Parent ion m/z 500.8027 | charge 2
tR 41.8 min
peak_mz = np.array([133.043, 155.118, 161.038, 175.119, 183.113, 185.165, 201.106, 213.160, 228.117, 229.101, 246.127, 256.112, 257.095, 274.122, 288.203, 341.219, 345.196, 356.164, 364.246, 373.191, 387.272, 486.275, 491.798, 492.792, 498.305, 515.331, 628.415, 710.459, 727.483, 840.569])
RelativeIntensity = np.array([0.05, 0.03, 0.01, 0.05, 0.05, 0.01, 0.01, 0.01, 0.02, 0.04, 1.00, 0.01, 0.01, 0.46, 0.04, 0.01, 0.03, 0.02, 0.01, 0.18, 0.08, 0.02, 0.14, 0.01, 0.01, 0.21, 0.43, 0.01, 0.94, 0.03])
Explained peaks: 175.12 is y1, 288.20 is y2, 387.27 is y3, 515.33 is y4, 628.42 is y5, 727.48 is y6, 364.25 is y6 2+, 840.57 is y7, 274.12 is b2, 373.19 is b3, 486.28 is b4, 498.31 is y4-NH3, 710.46 is y6-NH3, 256.11 is b2-H2O, 133.04 is a1, 246.13 is a2, 345.20 is a3, 491.80 is precursor-H2O 2+, 185.17 is int. IV-CO, 213.16 is int. IV, 341.22 is int. VLQ
Candidate: C(cam)IVLQVLR (confident, 99%)
Modifications: carbamidomethylation on C1
Formula: C44H81N13O11S
Calculated monoisotopic mass: 999.5899 Da
Precursor error: +0.9 ppm
Intensity explained: 95%
Precursor neutral mass: 999.591 Da

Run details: Conditions of this sample: run type: standard. Frag. method: HCD. The sample consists of synthetic peptides.